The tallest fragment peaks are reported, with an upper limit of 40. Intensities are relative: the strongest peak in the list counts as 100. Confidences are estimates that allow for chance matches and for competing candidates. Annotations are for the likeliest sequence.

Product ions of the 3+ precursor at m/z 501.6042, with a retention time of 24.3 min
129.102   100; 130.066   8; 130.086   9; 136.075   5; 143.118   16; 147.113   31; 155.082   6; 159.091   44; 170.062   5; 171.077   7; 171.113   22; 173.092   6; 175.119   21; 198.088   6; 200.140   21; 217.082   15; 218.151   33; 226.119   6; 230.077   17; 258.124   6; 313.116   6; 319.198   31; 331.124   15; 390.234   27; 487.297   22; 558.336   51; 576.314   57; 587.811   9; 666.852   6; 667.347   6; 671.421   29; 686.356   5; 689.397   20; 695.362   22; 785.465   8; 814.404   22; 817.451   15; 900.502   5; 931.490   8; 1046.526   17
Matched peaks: y1 = 147.113, y2 = 218.151, y3 = 319.198, y4 = 390.234, y5 = 576.314, y6 = 689.397, y8 = 817.451, y9 = 931.490, y10 = 1046.526, y11++ = 587.811, y13++ = 666.852, y14++ = 695.362, b2 = 171.113, b7 = 686.356, b9 = 814.404, y1-H2O = 129.102, y1-NH3 = 130.086, y2-H2O = 200.140, a2 = 143.118, int(AT-H2O) = 155.082, int(AT) = 173.092, int(DN) = 230.077, int(WA) = 258.124, immonium W = 159.091
Matches:
1. IGSAKDNGAIWATAK	99%
Modifications: none; Calculated mass: 1501.7889 Da; Matched intensity: 72%; Bond coverage: 12 of 14; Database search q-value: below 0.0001; Measured neutral mass: 1501.791 Da

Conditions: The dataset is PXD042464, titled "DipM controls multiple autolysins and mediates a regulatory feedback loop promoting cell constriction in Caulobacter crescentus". The sample is from Caulobacter vibrioides. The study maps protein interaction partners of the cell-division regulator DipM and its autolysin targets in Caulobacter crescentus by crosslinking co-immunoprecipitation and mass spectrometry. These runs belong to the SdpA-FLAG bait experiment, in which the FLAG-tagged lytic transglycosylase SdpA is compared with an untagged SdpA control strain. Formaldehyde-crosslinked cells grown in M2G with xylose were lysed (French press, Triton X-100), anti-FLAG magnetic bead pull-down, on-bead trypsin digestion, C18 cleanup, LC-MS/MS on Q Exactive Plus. Recorded for this sample: strain: NA1000 derivative; material: cells; extract: anti-FLAG co-immunoprecipitation after formaldehyde crosslinking. The sample was digested using trypsin. Spectra were recorded on Q Exactive Plus using HCD fragmentation.